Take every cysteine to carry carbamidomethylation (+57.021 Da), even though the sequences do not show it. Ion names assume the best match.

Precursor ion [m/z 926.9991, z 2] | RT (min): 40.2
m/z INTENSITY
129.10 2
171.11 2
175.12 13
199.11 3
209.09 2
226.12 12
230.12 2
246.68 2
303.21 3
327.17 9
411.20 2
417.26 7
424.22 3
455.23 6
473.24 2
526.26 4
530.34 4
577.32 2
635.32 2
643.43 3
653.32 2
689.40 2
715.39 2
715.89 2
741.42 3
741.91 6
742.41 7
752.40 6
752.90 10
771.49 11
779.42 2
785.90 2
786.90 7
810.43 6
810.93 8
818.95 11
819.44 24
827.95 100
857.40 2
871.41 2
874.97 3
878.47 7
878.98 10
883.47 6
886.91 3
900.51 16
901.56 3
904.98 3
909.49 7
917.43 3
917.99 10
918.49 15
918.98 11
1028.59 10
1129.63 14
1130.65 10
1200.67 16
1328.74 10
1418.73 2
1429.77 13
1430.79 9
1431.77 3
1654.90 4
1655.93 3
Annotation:
y1	175.12
y2	303.21
y3	417.26
y4	530.34
y5	643.43
y7	771.49
y9	1028.59
y10	1129.63
y11	1200.67
y12	1328.74
y13	1429.77
y13++	715.39
y14++	779.42
y15	1654.90
y15++	827.95
y16++	878.47
b2	199.11
b4	424.22
b6	653.32
y15-H2O++	818.95
y15-NH3++	819.44
b6-H2O	635.32
b14-H2O	1418.73
a2	171.11
prec-H2O++	917.99
prec-NH3++	918.49
int PQ	226.12
int QT	230.12
int TPQ	327.17
int PQTQ	455.23
int PQTQA	526.26
y13++ iso1	715.89
y16++ iso1	878.98
Interpretation: PTPQTQATQEGALLNKR
Conf.: high
Close rivals: -
Modifications: none
Molecular formula: C78H133N25O27
Calculated mass: 1851.9803 Da
Precursor error: +1.8 ppm
Bond coverage: 14 of 16
From protein: Protein 4.2 (EPB42, P16452)
Organism: Homo sapiens
Neutral mass: 1851.984 Da

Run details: The analysed material came from Homo sapiens. MS2 fragmentation method: HCD.